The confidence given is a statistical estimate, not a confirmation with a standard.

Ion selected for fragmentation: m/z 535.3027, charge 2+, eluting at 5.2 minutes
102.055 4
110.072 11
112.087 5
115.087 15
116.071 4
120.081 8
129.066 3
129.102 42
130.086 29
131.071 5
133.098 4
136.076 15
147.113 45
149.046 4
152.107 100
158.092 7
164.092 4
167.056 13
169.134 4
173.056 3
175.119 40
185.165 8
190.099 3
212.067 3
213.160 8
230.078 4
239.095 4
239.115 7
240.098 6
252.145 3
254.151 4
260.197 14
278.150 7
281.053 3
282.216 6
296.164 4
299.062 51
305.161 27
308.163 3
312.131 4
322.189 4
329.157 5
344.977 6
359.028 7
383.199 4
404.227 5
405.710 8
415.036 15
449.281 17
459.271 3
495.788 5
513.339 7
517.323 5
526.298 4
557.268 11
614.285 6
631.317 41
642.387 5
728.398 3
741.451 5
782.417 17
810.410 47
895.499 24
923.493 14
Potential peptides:
1. GDRVEGK[Crotonyl]IK, almost certain, 99%
Molecular formula: C46H80N14O15; Calculated monoisotopic mass: 1068.5928 Da; Bonds covered: 7 of 8; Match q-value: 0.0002; Taxon: Escherichia coli; Precursor neutral mass: 1068.591 Da; Residues whose order the peaks leave open: G1-D2
Assignments:
- imm(E), 102.055
- imm(R-NH3), 112.087
- y1-H2O, 129.102
- y1-NH3, 130.086
- y1, 147.113
- b2, 173.056
- y2, 260.197
- b3-NH3, 312.131
- b3, 329.157
- b7(2+), 405.710
- y7(2+), 449.281
- y4, 513.339
- p-H2O(2+), 526.298
- b5, 557.268
- b6, 614.285
- y5, 642.387
- y6, 741.451
- a7, 782.417
- b7, 810.410
- a8, 895.499
- b8, 923.493

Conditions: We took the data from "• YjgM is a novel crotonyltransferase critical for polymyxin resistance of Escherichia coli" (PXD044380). The sample was sourced from Escherichia coli. Recorded for this sample: material: whole-cell protein; genotype: wild type; extract: crotonyl-lysine peptide enrichment. Proteins were cut into peptides with trypsin. Instrument and fragmentation method: Q Exactive, HCD.